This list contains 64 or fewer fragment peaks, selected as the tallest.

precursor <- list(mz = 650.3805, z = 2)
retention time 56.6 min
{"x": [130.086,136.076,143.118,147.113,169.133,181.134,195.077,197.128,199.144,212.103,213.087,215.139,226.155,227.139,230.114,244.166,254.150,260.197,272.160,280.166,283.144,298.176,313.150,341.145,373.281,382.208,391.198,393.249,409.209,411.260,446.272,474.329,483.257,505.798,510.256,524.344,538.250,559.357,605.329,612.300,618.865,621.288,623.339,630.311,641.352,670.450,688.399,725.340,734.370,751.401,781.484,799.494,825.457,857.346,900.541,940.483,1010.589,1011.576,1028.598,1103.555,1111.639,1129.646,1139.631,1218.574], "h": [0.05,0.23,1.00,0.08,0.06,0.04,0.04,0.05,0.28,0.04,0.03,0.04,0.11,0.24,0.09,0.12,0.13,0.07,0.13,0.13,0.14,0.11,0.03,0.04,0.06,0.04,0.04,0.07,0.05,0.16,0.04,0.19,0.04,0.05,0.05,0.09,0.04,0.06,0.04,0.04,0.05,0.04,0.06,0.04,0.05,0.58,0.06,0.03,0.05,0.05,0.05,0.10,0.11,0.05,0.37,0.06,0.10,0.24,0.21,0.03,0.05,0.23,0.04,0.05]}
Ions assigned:
y1-NH3: 130.086
a1: 143.118
y1: 147.113
int(PV-CO): 169.133
int(PV): 197.128
int(TQ-H2O): 212.103
int(TL): 215.139
int(TQ): 230.114
a2: 244.166
b2-H2O: 254.150
y2: 260.197
b2: 272.160
int(PVT-H2O): 280.166
int(PVT): 298.176
y3: 373.281
b3-H2O: 382.208
int(PVTL): 411.260
y4: 474.329
b4-H2O: 483.257
y9-H2O 2+: 505.798
int(PVTLI): 524.344
b5-H2O: 612.300
b5: 630.311
y6: 670.450
y7-H2O: 781.484
y7: 799.494
y8: 900.541
y9-H2O: 1010.589
y9-NH3: 1011.576
y9: 1028.598
y10-H2O: 1111.639
y10: 1129.646
Sequence: [Carbamidomethyl]-LTQTEPVTLIK (80%); other (20%)

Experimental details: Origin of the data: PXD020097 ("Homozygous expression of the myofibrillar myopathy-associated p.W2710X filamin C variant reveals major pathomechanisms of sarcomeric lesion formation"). Sample source (organism): Mus musculus. Sample details: material: soleus muscle fiber sarcoplasm, laser-microdissected; extract: tryptic digest. Proteolysis was carried out with trypsin. The data come from Q Exactive.